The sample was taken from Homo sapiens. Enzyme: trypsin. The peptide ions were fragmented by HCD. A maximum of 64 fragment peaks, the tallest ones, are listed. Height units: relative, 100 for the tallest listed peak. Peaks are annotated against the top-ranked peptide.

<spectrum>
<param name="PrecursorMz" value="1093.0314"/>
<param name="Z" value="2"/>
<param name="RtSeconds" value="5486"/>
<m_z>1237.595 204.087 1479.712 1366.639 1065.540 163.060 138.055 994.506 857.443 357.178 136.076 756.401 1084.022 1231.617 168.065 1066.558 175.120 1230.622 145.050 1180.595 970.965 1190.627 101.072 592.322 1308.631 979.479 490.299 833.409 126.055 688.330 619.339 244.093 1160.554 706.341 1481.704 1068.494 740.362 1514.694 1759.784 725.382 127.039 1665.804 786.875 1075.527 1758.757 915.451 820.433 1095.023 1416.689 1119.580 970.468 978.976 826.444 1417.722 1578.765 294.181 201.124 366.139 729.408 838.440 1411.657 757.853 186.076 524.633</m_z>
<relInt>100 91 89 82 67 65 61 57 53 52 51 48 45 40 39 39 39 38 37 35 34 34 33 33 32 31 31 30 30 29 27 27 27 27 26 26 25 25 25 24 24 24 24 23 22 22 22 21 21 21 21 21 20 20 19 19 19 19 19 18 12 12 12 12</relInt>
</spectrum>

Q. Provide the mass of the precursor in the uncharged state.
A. In daltons, 2184.048, from (m/z − 1.00728) × 2.

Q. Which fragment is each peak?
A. y1 +R = 175.120 | y4 +TTL = 490.299 | y5 +E = 619.339 | y6 +H = 756.401 | y7 +T = 857.443 | y8 +H = 994.506 | y9 +A = 1065.540 | y11 +GD = 1237.595 | y12 +E = 1366.639 | y13 +L = 1479.712 | y13(2+) = 740.362 | y14 +V = 1578.765 | y15 +S = 1665.804 | y15(2+) = 833.409 | y17(2+) +QY = 978.976 | b3 +LDQ = 357.178 | b6 +YSV = 706.341 | y17-NH3(2+) = 970.468 | b6-H2O = 688.330 | b13-H2O = 1411.657 | a2 = 201.124 | precursor-H2O(2+) = 1084.022 | internal DQ = 244.093 | imm(Q) = 101.072 | imm(Y) = 136.076 | y17-NH3(2+) M+1 = 970.965 | y17(2+) M+1 = 979.479

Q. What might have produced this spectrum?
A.
1) LDQYSVLEGDAHTHETTLR, confident

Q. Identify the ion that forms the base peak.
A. Ion: y11. m/z: 1237.595. Corresponds to the last 11 residues (GDAHTHETTLR), charge 1+.

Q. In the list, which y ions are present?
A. y1, y4, y5, y6, y7, y8, y9, y11, y12, y13, y14, y15 and y17.

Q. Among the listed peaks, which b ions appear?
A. b3 and b6.

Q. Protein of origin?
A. Nesprin-1 (SYNE1, Q8NF91), residues 3515 to 3533.